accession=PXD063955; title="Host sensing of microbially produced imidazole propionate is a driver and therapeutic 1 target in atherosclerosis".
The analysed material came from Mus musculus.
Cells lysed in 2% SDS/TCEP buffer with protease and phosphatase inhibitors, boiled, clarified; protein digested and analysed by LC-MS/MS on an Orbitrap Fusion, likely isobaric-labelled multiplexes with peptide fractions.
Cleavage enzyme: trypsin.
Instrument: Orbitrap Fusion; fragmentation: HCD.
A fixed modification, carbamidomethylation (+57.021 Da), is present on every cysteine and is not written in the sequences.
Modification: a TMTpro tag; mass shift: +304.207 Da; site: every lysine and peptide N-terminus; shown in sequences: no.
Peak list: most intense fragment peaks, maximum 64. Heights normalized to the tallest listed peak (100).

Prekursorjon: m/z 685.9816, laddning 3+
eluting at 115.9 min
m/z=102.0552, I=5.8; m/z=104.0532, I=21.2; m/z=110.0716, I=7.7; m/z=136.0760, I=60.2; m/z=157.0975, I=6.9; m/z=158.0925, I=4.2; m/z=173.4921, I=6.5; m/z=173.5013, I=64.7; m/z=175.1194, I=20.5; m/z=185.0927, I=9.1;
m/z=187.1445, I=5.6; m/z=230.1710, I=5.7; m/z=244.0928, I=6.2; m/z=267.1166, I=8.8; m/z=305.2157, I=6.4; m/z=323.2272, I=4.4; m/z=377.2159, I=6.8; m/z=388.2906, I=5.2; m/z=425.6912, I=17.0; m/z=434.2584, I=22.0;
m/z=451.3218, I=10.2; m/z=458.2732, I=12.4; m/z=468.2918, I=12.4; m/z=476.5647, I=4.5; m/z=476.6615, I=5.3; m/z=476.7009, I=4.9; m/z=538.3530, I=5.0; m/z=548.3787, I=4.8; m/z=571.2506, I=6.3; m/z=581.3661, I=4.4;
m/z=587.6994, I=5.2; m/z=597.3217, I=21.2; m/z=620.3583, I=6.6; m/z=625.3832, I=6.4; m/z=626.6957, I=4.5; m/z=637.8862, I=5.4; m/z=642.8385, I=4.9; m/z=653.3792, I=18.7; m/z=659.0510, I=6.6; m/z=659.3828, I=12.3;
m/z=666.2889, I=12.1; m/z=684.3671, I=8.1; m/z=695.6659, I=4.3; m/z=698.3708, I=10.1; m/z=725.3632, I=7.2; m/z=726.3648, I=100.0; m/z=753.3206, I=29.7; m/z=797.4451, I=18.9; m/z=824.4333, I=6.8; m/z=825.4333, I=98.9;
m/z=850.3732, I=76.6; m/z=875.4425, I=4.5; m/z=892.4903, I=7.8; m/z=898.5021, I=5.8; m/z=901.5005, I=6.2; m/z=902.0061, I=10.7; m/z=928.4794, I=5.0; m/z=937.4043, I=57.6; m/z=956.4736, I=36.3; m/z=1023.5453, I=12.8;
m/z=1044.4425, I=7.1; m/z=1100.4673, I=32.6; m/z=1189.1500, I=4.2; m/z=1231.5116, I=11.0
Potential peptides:
1. EYEVMYSPSCETTR [99%]
Modifications: only the fixed ones
Molecular formula: C81[13C]7H135N19[15N]2O31S2
Intensity explained: 65%
Bond coverage: 11 of 13
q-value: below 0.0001
Measured neutral mass: 2054.923 Da
Order not shown by the fragments: C10-E11
Matched peaks: 726.36 -> b3, 825.43 -> b4, 850.37 -> y7, 136.08 -> imm(Y), 937.40 -> y8, 956.47 -> b5, 1100.47 -> y9, 753.32 -> y6, 434.26 -> b1, 104.05 -> imm(M), 597.32 -> b2, 175.12 -> y1, 425.69 -> y7^2, 666.29 -> y5, 1231.51 -> y10, 698.37 -> a3, 185.09 -> internal-SP, 157.10 -> internal-SP-CO, 377.22 -> y3, 305.22 -> cleaved tag, 102.06 -> imm(E), 928.48 -> a5, 158.09 -> y1-NH3